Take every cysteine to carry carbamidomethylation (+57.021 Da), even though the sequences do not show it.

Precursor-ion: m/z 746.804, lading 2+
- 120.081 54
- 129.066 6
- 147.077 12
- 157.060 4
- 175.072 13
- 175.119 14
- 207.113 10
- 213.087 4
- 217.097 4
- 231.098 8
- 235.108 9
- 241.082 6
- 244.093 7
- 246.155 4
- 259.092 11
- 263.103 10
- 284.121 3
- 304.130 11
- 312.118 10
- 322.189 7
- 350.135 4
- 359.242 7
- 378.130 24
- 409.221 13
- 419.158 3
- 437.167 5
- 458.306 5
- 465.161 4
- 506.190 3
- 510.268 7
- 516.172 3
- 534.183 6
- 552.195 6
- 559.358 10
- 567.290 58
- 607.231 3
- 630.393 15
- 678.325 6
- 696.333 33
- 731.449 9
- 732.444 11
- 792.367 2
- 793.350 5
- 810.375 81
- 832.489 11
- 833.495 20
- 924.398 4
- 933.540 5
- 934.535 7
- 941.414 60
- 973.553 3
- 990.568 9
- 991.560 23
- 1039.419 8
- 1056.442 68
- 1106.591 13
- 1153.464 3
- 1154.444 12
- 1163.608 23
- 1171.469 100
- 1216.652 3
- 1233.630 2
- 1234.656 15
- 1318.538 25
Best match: SSFDDMNEGTSFR
Confidence in the match: 99%
Competing matches: none
Mods: none | Matched intensity: 73% | Source protein: 2-oxoglutarate dehydrogenase, mitochondrial (LOC113495459, A0A7E5VP95) | Protein positions: 880-892 | Taxon: Trichoplusia ni | Order taken from the database: none
Matched peaks:
- 1171.469: y10
- 810.375: y7
- 1056.442: y9
- 941.414: y8
- 567.290: y5
- 120.081: immonium F
- 696.333: y6
- 1318.538: y11
- 378.130: FDD internal
- 175.119: y1
- 409.221: y3
- 175.072: b2
- 1154.444: y10-NH3
- 147.077: a2
- 304.130: b3-H2O
- 263.103: FD internal
- 207.113: SF-CO internal
- 235.108: SF internal
- 1039.419: y9-NH3
- 322.189: y2
- 510.268: y4
- 244.093: NE internal
- 552.195: b5
- 678.325: y6-H2O
- 534.183: b5-H2O
- 437.167: b4
- 793.350: y7-NH3
- 350.135: SFD internal
- 217.097: SF-H2O internal
- 924.398: y8-NH3
- 157.060: b2-H2O
- 465.161: SFDD internal
- 1153.464: y10-H2O
- 419.158: b4-H2O
- 792.367: y7-H2O

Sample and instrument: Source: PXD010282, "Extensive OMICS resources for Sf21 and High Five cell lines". The study covers Spodoptera frugiperda and Trichoplusia ni. Recorded for this sample: strain: High Five; material: cells; extract: tryptic peptides, high pH reversed-phase prefractionated; method: MaxQuant Andromeda peak list, HCD FTMS. Peptides were produced with trypsin as the protease. Multiply charged fragments may be listed at their singly charged m/z, since the data were charge-deconvoluted.